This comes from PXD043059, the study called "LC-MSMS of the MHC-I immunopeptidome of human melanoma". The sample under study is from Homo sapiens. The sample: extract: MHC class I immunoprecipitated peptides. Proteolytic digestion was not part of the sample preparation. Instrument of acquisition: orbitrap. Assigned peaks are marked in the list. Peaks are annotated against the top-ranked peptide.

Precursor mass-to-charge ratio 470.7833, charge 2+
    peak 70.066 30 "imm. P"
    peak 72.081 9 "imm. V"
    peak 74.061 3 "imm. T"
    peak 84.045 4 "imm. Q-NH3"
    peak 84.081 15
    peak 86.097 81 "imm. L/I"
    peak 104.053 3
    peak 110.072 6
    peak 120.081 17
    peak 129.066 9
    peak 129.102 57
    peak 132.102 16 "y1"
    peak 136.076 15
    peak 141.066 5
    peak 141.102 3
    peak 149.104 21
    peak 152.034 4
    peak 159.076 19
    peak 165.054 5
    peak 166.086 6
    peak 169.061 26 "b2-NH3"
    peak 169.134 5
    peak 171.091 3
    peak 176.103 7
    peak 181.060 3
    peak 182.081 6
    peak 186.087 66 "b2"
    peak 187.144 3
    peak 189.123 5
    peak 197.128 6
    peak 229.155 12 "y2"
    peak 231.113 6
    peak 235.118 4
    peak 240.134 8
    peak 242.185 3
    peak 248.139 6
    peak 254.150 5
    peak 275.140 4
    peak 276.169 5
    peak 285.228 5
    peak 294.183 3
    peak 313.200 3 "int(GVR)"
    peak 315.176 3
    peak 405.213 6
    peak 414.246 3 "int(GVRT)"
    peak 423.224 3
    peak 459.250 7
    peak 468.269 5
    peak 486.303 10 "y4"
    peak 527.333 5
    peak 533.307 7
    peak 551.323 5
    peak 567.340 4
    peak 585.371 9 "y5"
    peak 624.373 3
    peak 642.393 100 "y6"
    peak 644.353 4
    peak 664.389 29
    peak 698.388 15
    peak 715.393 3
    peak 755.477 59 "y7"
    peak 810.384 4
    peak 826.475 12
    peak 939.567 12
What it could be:
* GQIGVRTPL 99%
Mods: none | Formula: C41H73N13O12 | Error: +2.0 ppm | Share of listed intensity explained: 52% | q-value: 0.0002 | Source protein: Splicing factor 3B subunit 2 (SF3B2, Q13435) | Residues: 211-219 | Species: Homo sapiens | Precursor neutral mass: 939.552 Da